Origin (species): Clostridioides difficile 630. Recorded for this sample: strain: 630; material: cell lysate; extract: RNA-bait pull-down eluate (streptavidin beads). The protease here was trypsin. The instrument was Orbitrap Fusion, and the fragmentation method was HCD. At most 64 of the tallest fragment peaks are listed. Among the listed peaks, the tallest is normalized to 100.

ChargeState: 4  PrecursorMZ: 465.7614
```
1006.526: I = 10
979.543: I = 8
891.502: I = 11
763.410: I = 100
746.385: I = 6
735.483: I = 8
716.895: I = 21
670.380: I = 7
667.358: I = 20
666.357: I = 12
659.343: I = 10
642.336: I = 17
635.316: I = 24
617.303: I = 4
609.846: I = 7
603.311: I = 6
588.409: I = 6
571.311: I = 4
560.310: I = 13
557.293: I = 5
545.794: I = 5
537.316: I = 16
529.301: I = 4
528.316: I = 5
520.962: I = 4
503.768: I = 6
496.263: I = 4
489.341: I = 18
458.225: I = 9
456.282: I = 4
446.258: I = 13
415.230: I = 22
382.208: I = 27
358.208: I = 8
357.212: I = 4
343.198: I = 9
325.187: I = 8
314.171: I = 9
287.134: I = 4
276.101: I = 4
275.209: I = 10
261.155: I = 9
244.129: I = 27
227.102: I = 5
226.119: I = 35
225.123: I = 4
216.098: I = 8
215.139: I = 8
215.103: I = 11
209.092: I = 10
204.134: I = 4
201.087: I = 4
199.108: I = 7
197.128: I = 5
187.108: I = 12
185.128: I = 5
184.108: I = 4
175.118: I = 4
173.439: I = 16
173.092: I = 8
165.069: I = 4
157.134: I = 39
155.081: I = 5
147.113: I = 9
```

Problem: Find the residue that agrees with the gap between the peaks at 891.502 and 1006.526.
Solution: It works out to 115.024, which fits aspartate (D) (residue mass 115.027).

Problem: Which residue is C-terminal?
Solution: Residue: lysine (K).

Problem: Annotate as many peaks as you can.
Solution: {"147.113": "y1+", "157.134": "a2+", "173.092": "EA-CO internal", "185.128": "b2+", "187.108": "VD-CO internal", "199.108": "PE-CO internal", "201.087": "EA internal", "209.092": "PE-H2O internal", "215.103": "VD internal", "227.102": "PE internal", "244.129": "DK internal", "314.171": "VDV internal", "343.198": "DKV internal", "357.212": "LDK internal", "382.208": "y6++", "446.258": "y7++", "456.282": "LDKV internal", "458.225": "DKVD internal", "503.768": "y8++", "520.962": "y13+++", "537.316": "y4+", "560.310": "y9++", "609.846": "y10++", "617.303": "PEAYR internal", "666.357": "y5+", "667.358": "y11++", "716.895": "y12++", "746.385": "y6-NH3+", "763.410": "y6+", "891.502": "y7+", "1006.526": "y8+"}

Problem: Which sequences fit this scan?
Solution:
  ALDKVDVLDKPEAYRK: 99%

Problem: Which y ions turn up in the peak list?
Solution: y1, y4, y5, y6, y7, y8, y9, y10, y11, y12 and y13.

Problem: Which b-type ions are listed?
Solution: b2.